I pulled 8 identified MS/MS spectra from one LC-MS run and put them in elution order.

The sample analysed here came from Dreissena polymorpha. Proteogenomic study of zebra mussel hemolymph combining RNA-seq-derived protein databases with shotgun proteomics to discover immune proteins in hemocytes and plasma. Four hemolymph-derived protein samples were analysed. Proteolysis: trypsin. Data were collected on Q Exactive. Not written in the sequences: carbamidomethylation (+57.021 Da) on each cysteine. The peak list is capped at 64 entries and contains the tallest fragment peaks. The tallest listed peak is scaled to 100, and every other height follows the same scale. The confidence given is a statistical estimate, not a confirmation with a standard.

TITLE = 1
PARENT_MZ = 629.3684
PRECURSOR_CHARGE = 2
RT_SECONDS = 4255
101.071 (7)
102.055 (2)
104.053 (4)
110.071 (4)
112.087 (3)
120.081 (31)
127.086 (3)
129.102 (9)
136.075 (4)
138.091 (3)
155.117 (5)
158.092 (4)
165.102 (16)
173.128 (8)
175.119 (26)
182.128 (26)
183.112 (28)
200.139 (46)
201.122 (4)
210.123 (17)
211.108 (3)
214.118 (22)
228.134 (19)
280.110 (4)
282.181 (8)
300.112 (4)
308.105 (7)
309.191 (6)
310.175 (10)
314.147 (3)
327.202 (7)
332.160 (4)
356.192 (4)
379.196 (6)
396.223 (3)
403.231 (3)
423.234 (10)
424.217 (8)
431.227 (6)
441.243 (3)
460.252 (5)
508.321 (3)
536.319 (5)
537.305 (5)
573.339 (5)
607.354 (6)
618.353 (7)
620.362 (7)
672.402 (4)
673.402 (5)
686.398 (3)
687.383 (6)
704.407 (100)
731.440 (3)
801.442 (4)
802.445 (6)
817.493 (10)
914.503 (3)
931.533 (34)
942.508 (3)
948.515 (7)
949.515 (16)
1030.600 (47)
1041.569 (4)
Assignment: QVVNIPSFVVR
Posterior probability: 99%
Chemical formula: C58H96N16O15
Interpreted peaks: {"101.07": "a1", "112.09": "imm(R-17)", "120.08": "imm(F)", "158.09": "y1-17", "175.12": "y1", "200.14": "a2", "210.12": "b2-18", "211.11": "b2-17", "214.12": "VN internal", "228.13": "b2", "309.19": "b3-18", "310.18": "b3-17", "314.15": "PSF-18 internal", "327.20": "b3", "332.16": "PSF internal", "423.23": "b4-18", "424.22": "b4-17", "431.23": "PSFV internal", "441.24": "b4", "536.32": "b5-18", "537.31": "b5-17", "607.35": "y5", "620.36": "parent-18^2+", "686.40": "y6-18", "687.38": "y6-17", "704.41": "y6", "817.49": "y7", "914.50": "y8-17", "931.53": "y8", "1030.60": "y9"}

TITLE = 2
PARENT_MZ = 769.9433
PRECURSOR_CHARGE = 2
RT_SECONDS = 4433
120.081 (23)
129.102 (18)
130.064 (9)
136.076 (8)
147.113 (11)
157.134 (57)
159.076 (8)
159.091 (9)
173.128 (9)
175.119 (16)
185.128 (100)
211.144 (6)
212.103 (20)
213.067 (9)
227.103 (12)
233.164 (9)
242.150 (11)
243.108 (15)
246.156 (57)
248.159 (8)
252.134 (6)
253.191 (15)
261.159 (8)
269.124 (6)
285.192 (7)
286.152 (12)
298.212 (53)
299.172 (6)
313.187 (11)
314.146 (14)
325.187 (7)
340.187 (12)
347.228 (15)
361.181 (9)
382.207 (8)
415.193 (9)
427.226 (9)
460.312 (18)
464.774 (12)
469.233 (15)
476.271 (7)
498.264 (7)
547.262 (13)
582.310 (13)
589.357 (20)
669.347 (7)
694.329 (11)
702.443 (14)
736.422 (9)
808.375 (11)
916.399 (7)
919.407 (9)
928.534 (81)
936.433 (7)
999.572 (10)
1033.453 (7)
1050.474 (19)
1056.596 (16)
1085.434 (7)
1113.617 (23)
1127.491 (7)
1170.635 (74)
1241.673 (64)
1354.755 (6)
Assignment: ALIAGGGAPEIELSLK
Posterior probability: 99%
Chemical formula: C69H119N17O22
Interpreted peaks: {"129.10": "y1-18", "147.11": "y1", "157.13": "a2", "185.13": "b2", "227.10": "PE internal", "242.15": "IAG internal", "243.11": "AGGG internal", "298.21": "b3", "299.17": "IAGG internal", "340.19": "PEI internal", "347.23": "y3", "460.31": "y4", "464.77": "y8^2+", "582.31": "PEIEL internal", "589.36": "y5", "669.35": "PEIELS internal", "702.44": "y6", "928.53": "y8", "999.57": "y9", "1056.60": "y10", "1113.62": "y11", "1170.64": "y12", "1241.67": "y13", "1354.76": "y14"}

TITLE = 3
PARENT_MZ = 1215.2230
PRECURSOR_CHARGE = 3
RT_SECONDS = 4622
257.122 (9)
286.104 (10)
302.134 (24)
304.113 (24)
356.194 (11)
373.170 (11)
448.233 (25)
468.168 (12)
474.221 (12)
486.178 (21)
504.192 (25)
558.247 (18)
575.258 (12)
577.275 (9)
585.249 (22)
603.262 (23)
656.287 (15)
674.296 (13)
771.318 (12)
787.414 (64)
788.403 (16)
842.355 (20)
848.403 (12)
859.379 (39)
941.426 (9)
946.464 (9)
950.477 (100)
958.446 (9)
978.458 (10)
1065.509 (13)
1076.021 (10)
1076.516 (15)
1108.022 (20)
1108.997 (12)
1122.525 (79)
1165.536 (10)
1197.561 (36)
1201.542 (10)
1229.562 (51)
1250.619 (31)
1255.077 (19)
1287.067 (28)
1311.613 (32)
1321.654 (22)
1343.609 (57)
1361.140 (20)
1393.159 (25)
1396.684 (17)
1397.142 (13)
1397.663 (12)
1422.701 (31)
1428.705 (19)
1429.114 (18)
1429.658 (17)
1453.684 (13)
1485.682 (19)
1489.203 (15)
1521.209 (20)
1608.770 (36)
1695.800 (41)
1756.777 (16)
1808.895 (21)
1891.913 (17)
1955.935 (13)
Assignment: AETSDVANAVLDGADCVM(+15.99)LSGETAKGDYPLECLR
Posterior probability: 99%
Chemical formula: C150H243N41O58S3
Interpreted peaks: {"257.12": "ANA internal", "286.10": "TSD-18 internal", "302.13": "b3", "304.11": "TSD internal", "356.19": "VANA internal", "373.17": "SDVA internal", "448.23": "y3", "486.18": "b5-18", "504.19": "b5", "577.28": "y4", "585.25": "b6-18", "603.26": "b6", "656.29": "b7-18", "674.30": "b7", "771.32": "b8-17", "787.41": "y6", "842.36": "b9-17", "848.40": "y15^2+", "859.38": "b9", "941.43": "b10-17", "946.46": "y17-64^2+", "950.48": "y7", "958.45": "b10", "978.46": "y17^2+", "1065.51": "y8", "1076.02": "y19-64^2+", "1076.52": "y19-64^2+ M+1", "1108.02": "y19^2+", "1122.53": "y9", "1165.54": "y20^2+", "1197.56": "y22-64^2+", "1229.56": "y22^2+", "1250.62": "y10", "1255.08": "y23-64^2+", "1287.07": "y23^2+", "1311.61": "y24-64^2+", "1321.65": "y11", "1343.61": "y24^2+", "1361.14": "y25-64^2+", "1393.16": "y25^2+", "1422.70": "y12", "1429.11": "b28^2+", "1429.66": "b15", "1453.68": "y27-64^2+", "1485.68": "y27^2+", "1489.20": "y28-64^2+", "1521.21": "y28^2+", "1608.77": "y14", "1695.80": "y15", "1808.90": "y16", "1891.91": "y17-64", "1955.94": "y17"}

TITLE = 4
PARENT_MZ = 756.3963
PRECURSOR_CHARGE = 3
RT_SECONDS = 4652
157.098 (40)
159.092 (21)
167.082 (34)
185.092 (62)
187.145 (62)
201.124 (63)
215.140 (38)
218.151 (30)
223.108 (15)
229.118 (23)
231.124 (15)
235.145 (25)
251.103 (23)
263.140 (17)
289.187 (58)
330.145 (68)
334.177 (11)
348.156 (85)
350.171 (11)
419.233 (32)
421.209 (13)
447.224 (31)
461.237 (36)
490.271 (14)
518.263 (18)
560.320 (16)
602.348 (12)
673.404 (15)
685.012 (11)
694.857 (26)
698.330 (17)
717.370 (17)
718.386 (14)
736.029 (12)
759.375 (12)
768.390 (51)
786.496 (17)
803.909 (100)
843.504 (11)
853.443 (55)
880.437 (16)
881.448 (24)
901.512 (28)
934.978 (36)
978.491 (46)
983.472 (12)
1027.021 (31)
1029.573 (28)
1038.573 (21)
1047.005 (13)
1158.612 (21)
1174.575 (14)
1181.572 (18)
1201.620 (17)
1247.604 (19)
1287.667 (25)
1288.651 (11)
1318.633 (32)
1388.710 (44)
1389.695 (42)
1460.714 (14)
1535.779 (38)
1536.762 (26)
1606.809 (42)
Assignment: ITPSYVAFTEEGERLIGDAAK
Posterior probability: 90%
Chemical formula: C101H159N25O34
Interpreted peaks: {"157.10": "PS-28 internal", "167.08": "PS-18 internal", "185.09": "PS internal", "187.15": "a2", "201.12": "y2-17", "215.14": "b2", "218.15": "y2", "223.11": "SY-28 internal", "231.12": "y5^2+", "235.15": "YV-28 internal", "251.10": "SY internal", "263.14": "YV internal", "289.19": "y3", "330.15": "PSY-18 internal", "334.18": "YVA internal", "348.16": "PSY internal", "350.17": "SYV internal", "419.23": "VAFT internal", "421.21": "SYVA internal", "447.22": "PSYV internal", "461.24": "y5", "518.26": "PSYVA internal", "685.01": "y19^3+", "694.86": "y13^2+", "768.39": "y14^2+", "803.91": "y15^2+", "843.50": "y8", "853.44": "y16^2+", "934.98": "y17^2+", "978.49": "y18^2+", "1027.02": "y19^2+", "1029.57": "y10", "1158.61": "y11", "1287.67": "y12", "1388.71": "y13", "1535.78": "y14", "1606.81": "y15"}

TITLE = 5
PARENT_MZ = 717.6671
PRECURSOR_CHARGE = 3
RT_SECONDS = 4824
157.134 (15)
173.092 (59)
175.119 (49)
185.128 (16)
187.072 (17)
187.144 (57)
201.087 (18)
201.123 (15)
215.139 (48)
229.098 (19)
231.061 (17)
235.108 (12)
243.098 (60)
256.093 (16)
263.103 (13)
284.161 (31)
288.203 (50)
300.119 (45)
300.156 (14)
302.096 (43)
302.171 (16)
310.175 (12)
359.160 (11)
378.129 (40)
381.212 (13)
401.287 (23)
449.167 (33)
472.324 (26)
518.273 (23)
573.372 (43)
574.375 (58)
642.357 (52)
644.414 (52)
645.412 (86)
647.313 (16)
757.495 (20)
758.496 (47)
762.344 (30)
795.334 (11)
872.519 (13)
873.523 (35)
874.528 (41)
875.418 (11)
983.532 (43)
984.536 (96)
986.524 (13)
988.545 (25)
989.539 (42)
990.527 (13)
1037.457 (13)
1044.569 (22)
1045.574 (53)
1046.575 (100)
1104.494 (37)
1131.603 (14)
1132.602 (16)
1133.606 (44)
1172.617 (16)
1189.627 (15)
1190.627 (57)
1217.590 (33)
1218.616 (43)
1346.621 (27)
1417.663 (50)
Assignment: TAFDDAIAELDNLDEHAYK
Posterior probability: 90%
Chemical formula: C94H139N23O35
Interpreted peaks: {"173.09": "b2", "310.18": "y2", "381.21": "y3", "518.27": "y4", "647.31": "y5", "762.34": "y6", "875.42": "y7", "1104.49": "y9", "1217.59": "y10", "1346.62": "y11", "1417.66": "y12"}

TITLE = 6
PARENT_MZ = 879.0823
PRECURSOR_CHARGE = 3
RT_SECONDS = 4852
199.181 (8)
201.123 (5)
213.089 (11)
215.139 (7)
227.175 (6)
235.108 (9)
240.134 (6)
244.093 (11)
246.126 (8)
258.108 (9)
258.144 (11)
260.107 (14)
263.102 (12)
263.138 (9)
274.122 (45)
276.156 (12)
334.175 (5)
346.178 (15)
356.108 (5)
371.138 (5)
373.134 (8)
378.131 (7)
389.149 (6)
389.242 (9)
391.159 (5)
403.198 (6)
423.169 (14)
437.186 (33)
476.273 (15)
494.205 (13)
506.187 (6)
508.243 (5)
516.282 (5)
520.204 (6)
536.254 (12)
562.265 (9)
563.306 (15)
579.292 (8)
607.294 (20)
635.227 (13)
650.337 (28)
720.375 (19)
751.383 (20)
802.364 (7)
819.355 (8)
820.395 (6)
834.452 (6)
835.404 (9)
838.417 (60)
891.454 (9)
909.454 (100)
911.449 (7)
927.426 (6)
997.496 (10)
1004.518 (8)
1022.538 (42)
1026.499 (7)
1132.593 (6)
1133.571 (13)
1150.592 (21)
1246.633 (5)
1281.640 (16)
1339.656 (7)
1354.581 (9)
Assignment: LCYVALDFDQEMQIASTSSSLEK
Posterior probability: 99%
Chemical formula: C113H179N27O41S2
Interpreted peaks: {"201.12": "SL internal", "235.11": "DF-28 internal", "244.09": "DQ internal", "246.13": "a2", "258.11": "QE internal", "258.14": "y2-18", "260.11": "MQ internal", "263.10": "DF internal", "263.14": "YV internal", "274.12": "b2", "276.16": "y2", "334.18": "YVA internal", "371.14": "QEM-18 internal", "373.13": "DQE internal", "378.13": "DFD internal", "389.15": "QEM internal", "389.24": "y3", "391.16": "FDQ internal", "423.17": "CYV internal", "437.19": "b3", "476.27": "y4", "494.21": "CYVA internal", "506.19": "DFDQ internal", "520.20": "FDQE internal", "536.25": "b4", "563.31": "y5", "579.29": "a5", "607.29": "b5", "650.34": "y6", "720.38": "b6", "751.38": "y7", "835.40": "b7", "838.42": "y8", "909.45": "y9", "1004.52": "y10-18", "1022.54": "y10", "1132.59": "y11-18", "1133.57": "y11-17", "1150.59": "y11", "1281.64": "y12"}

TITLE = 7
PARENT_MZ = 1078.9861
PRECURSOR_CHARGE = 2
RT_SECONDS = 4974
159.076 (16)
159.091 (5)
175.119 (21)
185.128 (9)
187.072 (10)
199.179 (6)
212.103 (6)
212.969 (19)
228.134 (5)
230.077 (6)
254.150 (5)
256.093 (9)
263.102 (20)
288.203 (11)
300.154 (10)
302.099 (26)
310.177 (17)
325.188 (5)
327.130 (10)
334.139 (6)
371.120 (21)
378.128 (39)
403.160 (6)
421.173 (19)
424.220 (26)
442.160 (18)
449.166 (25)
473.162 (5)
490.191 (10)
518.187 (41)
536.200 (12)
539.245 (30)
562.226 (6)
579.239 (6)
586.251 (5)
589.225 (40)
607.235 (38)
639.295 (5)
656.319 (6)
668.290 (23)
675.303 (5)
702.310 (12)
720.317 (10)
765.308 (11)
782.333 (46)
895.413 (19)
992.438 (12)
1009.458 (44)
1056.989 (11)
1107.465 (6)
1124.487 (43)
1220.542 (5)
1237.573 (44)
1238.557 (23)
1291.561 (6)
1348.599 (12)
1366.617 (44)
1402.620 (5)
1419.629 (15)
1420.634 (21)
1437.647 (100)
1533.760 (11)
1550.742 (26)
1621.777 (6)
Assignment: SAFDDAIAELDNLNEDNYK
Posterior probability: 99%
Chemical formula: C92H137N23O37
Interpreted peaks: {"159.08": "b2", "185.13": "AI internal", "187.07": "DA internal", "228.13": "NL internal", "230.08": "DN internal", "263.10": "FD internal", "300.15": "DAI internal", "302.10": "DDA internal", "310.18": "y2", "334.14": "AFD internal", "378.13": "FDD internal", "403.16": "b4-18", "421.17": "b4", "424.22": "y3", "449.17": "AFDD internal", "473.16": "NEDN internal", "518.19": "b5-18", "536.20": "b5", "539.25": "y4", "579.24": "a6", "589.23": "b6-18", "607.24": "b6", "668.29": "y5", "675.30": "y11-17^2+", "702.31": "b7-18", "720.32": "b7", "765.31": "y6-17", "782.33": "y6", "895.41": "y7", "992.44": "y8-17", "1009.46": "y8", "1107.47": "y9-17", "1124.49": "y9", "1220.54": "y10-17", "1237.57": "y10", "1348.60": "y11-18", "1366.62": "y11", "1419.63": "y12-18", "1420.63": "y12-17", "1437.65": "y12", "1550.74": "y13", "1621.78": "y14"}

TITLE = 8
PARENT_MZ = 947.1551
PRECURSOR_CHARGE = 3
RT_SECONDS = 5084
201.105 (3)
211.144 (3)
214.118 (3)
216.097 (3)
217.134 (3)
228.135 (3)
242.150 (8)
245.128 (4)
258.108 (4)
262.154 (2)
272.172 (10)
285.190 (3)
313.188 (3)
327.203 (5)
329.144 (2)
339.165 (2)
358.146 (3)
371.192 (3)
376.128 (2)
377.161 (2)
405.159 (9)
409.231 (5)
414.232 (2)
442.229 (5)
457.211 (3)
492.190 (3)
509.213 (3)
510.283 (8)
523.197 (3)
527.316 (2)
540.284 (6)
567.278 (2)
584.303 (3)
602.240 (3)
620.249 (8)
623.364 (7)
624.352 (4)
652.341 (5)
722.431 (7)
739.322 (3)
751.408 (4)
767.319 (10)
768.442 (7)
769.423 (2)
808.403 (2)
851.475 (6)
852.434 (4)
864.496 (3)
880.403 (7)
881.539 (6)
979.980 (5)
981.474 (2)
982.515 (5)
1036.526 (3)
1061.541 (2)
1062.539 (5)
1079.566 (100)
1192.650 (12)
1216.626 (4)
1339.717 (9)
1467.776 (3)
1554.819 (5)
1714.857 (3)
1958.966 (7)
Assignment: ALGAELNVLPFCSQFIPMEVITHPR
Posterior probability: 99%
Chemical formula: C129H203N33O35S2
Interpreted peaks: {"211.14": "LP internal", "214.12": "NV internal", "216.10": "SQ internal", "217.13": "PF-28 internal", "228.14": "LN internal", "242.15": "b3", "245.13": "PF internal", "258.11": "GAE internal", "272.17": "y2", "285.19": "a4", "313.19": "b4", "327.20": "LNV internal", "358.15": "PME internal", "371.19": "LGAE internal", "376.13": "CSQ internal", "405.16": "PFC internal", "409.23": "y3", "414.23": "a5", "442.23": "b5", "457.21": "PMEV internal", "492.19": "PFCS internal", "510.28": "y4", "523.20": "FCSQ internal", "540.28": "y9^2+", "620.25": "PFCSQ internal", "623.36": "y5", "722.43": "y6", "767.32": "PFCSQF internal", "851.48": "y7", "979.98": "y16^2+", "982.52": "y8", "1036.53": "y17^2+", "1062.54": "y9-17", "1079.57": "y9", "1192.65": "y10", "1339.72": "y11", "1467.78": "y12", "1554.82": "y13", "1714.86": "y14", "1958.97": "y16"}